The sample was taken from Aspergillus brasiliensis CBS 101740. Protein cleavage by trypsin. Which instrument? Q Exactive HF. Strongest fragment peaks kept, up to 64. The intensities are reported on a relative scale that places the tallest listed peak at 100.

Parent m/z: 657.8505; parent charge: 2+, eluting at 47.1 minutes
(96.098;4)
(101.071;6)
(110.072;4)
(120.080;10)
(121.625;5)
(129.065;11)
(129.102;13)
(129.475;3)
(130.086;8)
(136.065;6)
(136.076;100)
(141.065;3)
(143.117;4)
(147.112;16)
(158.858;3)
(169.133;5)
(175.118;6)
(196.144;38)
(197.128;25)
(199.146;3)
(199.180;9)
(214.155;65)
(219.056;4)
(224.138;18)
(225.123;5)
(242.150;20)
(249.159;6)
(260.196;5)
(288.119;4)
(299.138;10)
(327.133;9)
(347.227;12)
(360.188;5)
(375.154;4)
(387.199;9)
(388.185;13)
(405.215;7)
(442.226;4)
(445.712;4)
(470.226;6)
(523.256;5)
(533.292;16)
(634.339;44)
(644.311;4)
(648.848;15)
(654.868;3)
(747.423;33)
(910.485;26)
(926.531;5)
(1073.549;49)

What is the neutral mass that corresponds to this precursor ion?
The value is 1313.686 Da, the product of (m/z − 1.00728) and 2.

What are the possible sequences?
QIYYITGESIK, probability 99%

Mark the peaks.
147.112: y1 +K; 260.196: y2 +I; 347.227: y3 +S; 533.292: y5 +GE; 634.339: y6 +T; 747.423: y7 +I; 910.485: y8 +Y; 1073.549: y9 +Y; 242.150: b2 +QI; 405.215: b3 +Y; 129.102: y1-H2O; 130.086: y1-NH3; 224.138: b2-H2O; 225.123: b2-NH3; 387.199: b3-H2O; 388.185: b3-NH3; 101.071: a1; 214.155: a2; 648.848: p-H2O(2+); 288.119: internal TGE; 299.138: internal YY-CO; 327.133: internal YY; 136.076: imm(Y)

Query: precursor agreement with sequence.
The calculated m/z comes out at 657.8506, for an error of -0.2 ppm.

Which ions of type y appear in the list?
y1, y2, y3, y5, y6, y7, y8 and y9.

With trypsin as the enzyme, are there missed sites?
Missed sites: 0.

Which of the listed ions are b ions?
b2 and b3.